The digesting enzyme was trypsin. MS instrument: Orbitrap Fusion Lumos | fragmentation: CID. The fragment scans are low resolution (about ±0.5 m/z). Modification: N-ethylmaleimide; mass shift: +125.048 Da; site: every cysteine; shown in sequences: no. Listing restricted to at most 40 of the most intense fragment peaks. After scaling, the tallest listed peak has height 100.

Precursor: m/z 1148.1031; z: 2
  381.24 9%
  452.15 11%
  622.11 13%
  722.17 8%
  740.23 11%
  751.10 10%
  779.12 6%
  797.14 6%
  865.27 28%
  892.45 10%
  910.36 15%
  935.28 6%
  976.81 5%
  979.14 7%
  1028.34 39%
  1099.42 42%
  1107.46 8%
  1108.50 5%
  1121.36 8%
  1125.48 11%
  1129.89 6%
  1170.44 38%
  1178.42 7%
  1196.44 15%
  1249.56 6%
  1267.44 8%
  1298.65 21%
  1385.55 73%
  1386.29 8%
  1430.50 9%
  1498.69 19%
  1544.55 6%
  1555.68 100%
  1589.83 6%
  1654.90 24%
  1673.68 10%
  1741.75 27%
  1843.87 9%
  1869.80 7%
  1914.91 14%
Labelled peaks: {"y_3 +YAK": 381.24, "y_4 +A": 452.15, "y_6 +GL": 622.11, "y_7 +E": 751.10, "y_8 +N": 865.27, "y_9 +Y": 1028.34, "y_10 +A": 1099.42, "y_11 +A": 1170.44, "y_12 +Q": 1298.65, "y_13 +S": 1385.55, "y_14 +L": 1498.69, "y_15 +G": 1555.68, "y_16 +V": 1654.90, "y_17 +S": 1741.75, "y_18 +Q": 1869.80, "y_18++": 935.28, "b_8": 740.23, "b_9 +G": 797.14, "b_10 +L": 910.36, "b_12 +SQ": 1125.48, "b_13 +A": 1196.44, "b_14 +A": 1267.44, "b_15 +Y": 1430.50, "b_16 +N": 1544.55, "b_17 +E": 1673.68, "b_19 +GL": 1843.87, "b_20 +A": 1914.91, "b_8-H2O": 722.17, "b_10-H2O": 892.45, "b_12-H2O": 1107.46, "b_13-H2O": 1178.42, "b_14-H2O": 1249.56}
Proposed sequence: LGIAAQSVGLSQAAYNEGLAYAK, 99%
PTMs: none
Chemical formula: C102H163N27O33
Calculated mass: 2294.1907 Da
Intensity explained: 92%
Neutral mass: 2294.192 Da